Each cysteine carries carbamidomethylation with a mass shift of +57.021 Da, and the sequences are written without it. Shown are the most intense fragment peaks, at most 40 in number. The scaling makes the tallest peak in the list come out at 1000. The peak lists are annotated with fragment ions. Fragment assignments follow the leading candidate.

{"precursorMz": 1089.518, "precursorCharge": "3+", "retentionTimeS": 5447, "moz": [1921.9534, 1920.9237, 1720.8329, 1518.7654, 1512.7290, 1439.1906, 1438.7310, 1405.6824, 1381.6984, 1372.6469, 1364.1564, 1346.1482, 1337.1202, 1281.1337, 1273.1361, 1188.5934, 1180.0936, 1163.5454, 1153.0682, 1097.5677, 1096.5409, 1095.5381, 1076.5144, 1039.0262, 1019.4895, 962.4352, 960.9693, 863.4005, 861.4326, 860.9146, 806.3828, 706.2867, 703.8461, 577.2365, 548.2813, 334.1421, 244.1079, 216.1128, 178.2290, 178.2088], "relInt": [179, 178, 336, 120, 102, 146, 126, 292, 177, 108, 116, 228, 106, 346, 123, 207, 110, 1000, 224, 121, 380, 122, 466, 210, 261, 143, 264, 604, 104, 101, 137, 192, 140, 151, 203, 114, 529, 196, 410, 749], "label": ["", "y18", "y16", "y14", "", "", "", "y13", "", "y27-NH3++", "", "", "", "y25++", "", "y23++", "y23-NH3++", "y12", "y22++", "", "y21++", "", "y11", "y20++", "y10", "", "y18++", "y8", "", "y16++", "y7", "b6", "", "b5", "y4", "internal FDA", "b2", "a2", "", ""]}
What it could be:
#1 GWFDAEGQALDGVSISDLK(+114.04)SGGVGGSNTNWK - confident
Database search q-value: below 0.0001; Neutral mass: 3265.532 Da; Residues the ladder does not order: G1-W2, F3-A5, G7-Q8, G12-V13, S14-I15, S16-D17, G22-V23, G25-N27, T28-K31

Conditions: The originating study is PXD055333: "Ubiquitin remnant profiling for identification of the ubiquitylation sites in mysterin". The biological source of the sample is Homo sapiens. Sample conditions: strain: HEK293T; material: cells; extract: K-ε-GG ubiquitin remnant peptide enrichment. The peptides result from digestion with trypsin. How were the spectra acquired? On Orbitrap Fusion Lumos, using HCD.